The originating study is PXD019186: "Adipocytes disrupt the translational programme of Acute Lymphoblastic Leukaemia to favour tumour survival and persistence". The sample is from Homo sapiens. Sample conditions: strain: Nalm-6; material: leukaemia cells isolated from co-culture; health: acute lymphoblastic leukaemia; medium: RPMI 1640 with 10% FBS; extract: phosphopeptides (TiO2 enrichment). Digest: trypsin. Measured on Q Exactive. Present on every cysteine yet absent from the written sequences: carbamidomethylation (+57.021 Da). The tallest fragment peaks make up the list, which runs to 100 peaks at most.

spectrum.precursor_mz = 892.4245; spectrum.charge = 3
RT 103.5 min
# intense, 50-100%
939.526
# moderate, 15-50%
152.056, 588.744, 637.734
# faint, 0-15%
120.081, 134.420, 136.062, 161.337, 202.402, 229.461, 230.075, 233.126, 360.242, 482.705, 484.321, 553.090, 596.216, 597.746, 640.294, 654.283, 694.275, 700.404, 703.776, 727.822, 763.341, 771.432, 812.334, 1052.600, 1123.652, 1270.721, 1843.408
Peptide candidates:
- RRGS(ph)S(ph)GSVDETLFALPAASEPVIR (outside chance)
- RRGS(ph)SGS(ph)VDETLFALPAASEPVIR (outside chance)
- RRGSS(ph)GS(ph)VDETLFALPAASEPVIR (outside chance)
The doubt is over which residue is modified.
Protein's organism: Homo sapiens | Precursor neutral mass: 2674.252 Da
What each peak is for the first candidate:
ion	m/z
y4	484.321
y6	700.404
y7	771.432
y9	939.526
y10	1052.600
y11	1123.652
y12	1270.721
b10++	596.216
b14++	812.334
b9-H3PO4++	482.705
b11-H3PO4++	597.746
b11-H2O++	637.734
b12-H3PO4++	654.283
b12-H2O++	694.275
b13-H3PO4++	727.822
b14-H3PO4++	763.341
immonium F	120.081